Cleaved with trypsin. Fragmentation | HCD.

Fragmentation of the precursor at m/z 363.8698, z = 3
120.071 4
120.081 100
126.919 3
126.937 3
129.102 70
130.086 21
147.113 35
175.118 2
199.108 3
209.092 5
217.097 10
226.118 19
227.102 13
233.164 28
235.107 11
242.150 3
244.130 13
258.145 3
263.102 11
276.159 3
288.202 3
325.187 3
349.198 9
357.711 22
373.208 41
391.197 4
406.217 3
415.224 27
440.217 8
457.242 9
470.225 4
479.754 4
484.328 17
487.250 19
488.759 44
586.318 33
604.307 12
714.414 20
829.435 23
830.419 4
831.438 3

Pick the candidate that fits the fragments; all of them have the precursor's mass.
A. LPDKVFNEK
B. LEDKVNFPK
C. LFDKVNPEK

C
Matched b and y ions: 3 for A, 2 for B and 11 for C.

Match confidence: 99%
Annotation:
m/z 120.081: immonium F
m/z 129.102: y1-H2O
m/z 130.086: y1-NH3
m/z 147.113: y1
m/z 199.108: int(PE-CO)
m/z 209.092: int(PE-H2O)
m/z 227.102: int(PE)
m/z 233.164: a2
m/z 235.107: int(FD-CO)
m/z 244.130: y4(2+)
m/z 258.145: y2-H2O
m/z 263.102: int(FD)
m/z 276.159: y2
m/z 349.198: y6-NH3(2+)
m/z 357.711: y6(2+)
m/z 373.208: y3
m/z 391.197: int(FDK)
m/z 406.217: y7-H2O(2+)
m/z 415.224: y7(2+)
m/z 440.217: int(VNPE)
m/z 457.242: int(DKVN)
m/z 470.225: y4-NH3
m/z 479.754: y8-H2O(2+)
m/z 487.250: y4
m/z 488.759: y8(2+)
m/z 586.318: y5
m/z 714.414: y6
m/z 829.435: y7